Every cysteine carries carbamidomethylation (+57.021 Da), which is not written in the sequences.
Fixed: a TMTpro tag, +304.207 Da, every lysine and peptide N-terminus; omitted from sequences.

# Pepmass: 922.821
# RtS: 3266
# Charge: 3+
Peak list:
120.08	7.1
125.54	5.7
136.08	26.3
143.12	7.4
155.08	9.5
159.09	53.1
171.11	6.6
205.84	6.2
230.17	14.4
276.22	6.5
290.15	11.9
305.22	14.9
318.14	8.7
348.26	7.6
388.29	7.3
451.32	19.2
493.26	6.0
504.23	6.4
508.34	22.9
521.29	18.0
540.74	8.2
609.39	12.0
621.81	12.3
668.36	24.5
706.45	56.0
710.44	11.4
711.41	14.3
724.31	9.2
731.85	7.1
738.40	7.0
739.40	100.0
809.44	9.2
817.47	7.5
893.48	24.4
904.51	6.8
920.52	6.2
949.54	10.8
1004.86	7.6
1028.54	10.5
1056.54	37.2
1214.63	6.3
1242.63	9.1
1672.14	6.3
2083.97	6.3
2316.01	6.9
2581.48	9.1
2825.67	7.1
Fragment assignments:
- y1, 451.32
- y2, 508.34
- y3, 609.39
- y4, 706.45
- y6, 949.54
- b2, 521.29
- b3, 668.36
- b4, 739.40
- b6, 893.48
- b7, 1056.54
- b8, 1242.63
- y5-NH3, 817.47
- a4, 711.41
- a7, 1028.54
- a8, 1214.63
- int(GI-CO), 143.12
- int(PG), 155.08
- int(GI), 171.11
- int(PGY), 318.14
- int(PGYW), 504.23
- int(PGYWYG), 724.31
- Imm-F, 120.08
- Imm-Y, 136.08
- Imm-W, 159.09
- tag ion, 305.22
Top candidate: TDFAPGYWYGIELDQPTGK [99%]
PTMs: only the fixed ones
Chemical formula: C117[13C]14H190N24[15N]4O37
Calculated monoisotopic mass: 2765.4198 Da
Intensity explained: 75%
Backbone bonds with an ion: 11 of 18
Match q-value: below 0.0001
Protein match: CAP-Gly domain-containing linker protein 3 (Clip3, B9EHT4)
Order not fixed by the main ion series: T1-D2, P5-G6, Y9-L13, D14-Q15

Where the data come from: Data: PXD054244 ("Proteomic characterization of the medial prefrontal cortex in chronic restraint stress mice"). The sample derives from Mus musculus. Recorded for this sample: material: medial prefrontal cortex. Digestion was done with trypsin. The instrument in this experiment was Orbitrap Fusion Lumos.